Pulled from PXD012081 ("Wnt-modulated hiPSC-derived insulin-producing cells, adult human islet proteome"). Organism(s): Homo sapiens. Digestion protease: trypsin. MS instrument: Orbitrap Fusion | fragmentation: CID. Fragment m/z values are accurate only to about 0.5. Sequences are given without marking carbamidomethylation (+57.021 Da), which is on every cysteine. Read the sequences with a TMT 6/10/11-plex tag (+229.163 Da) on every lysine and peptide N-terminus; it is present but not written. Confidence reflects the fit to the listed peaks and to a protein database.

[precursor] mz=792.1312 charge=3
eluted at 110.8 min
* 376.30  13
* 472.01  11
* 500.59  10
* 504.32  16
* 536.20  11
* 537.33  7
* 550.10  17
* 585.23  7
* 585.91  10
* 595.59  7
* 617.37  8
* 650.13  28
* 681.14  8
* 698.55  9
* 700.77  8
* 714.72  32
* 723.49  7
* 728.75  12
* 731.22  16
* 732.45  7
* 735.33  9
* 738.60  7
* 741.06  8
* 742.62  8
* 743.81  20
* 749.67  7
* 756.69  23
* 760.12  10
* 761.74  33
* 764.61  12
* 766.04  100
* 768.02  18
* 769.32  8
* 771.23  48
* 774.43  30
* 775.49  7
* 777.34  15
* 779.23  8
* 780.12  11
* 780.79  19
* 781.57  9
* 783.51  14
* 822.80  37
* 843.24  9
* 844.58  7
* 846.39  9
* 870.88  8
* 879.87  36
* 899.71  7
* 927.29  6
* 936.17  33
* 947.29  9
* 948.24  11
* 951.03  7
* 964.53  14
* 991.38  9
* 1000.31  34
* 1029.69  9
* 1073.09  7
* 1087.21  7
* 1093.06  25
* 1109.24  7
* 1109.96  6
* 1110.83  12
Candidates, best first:
1. IKLEGVAEETDNLQK (confident)
Chemical formula: C96[13C]12H183N22[15N]3O33
Error: -0.3 ppm
Intensity explained: 32%
Backbone bonds with an ion: 10 of 14
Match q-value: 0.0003
Observed mass: 2373.372 Da
Order taken from the database: I1-E4, A7-E8
Fragment annotation: 376.30 [y1], 472.01 [b4^2], 500.59 [b5^2], 504.32 [y2], 550.10 [b6^2], 617.37 [y3], 650.13 [b8^2], 714.72 [b9^2], 731.22 [y4], 822.80 [b11^2], 846.39 [y5], 879.87 [b12^2], 936.17 [b13^2], 947.29 [y6], 1000.31 [b14^2]